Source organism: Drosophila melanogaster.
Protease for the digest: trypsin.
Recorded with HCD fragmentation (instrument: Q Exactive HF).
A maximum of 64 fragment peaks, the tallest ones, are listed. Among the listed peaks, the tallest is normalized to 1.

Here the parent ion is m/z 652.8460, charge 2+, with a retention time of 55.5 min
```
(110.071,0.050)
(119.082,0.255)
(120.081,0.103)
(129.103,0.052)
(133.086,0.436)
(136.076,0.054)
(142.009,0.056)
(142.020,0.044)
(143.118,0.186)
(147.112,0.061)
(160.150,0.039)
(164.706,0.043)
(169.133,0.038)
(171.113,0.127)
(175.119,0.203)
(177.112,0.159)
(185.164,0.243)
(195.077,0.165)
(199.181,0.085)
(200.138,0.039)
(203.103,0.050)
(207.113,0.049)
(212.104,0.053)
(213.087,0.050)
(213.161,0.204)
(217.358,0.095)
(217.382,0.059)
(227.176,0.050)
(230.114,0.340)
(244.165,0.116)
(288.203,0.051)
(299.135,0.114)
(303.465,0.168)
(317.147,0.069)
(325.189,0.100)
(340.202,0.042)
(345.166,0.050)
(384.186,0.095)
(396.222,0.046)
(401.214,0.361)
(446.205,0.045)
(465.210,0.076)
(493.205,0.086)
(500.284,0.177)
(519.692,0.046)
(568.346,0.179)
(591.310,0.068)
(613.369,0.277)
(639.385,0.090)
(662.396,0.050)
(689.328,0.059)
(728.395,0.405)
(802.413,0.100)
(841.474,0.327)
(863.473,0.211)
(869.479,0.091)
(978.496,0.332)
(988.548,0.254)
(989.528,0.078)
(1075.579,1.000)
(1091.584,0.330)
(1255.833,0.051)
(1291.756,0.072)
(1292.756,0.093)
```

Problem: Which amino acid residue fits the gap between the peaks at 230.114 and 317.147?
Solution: Between the peaks lies a gap of 87.033, matching serine (S), for which the residue mass is 87.032.

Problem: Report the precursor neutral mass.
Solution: 1303.677 Da; that is (m/z − 1.00728) times 2.

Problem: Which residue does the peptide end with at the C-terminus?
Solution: R, arginine.

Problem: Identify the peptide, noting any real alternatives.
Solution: TQSFLDLVPER
Certainty: secure, 99%
Also possible: nothing close

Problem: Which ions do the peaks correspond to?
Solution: 1075.58: y9, 728.40: y6, 401.21: y3, 230.11: b2, 841.47: y7, 613.37: y5, 988.55: y8, 175.12: y1, 500.28: y4, 299.14: b3-18, 120.08: immonium F, 384.19: y3-17, 317.15: b3, 212.10: b2-18, 213.09: b2-17, 446.21: b4-18
Probable second peptide in the scan: VLLDNSNFILR [z=2] - 213.16: b2, 288.20: y2, 662.40: y5, 863.47: y7, 978.50: y8, 1091.58: y9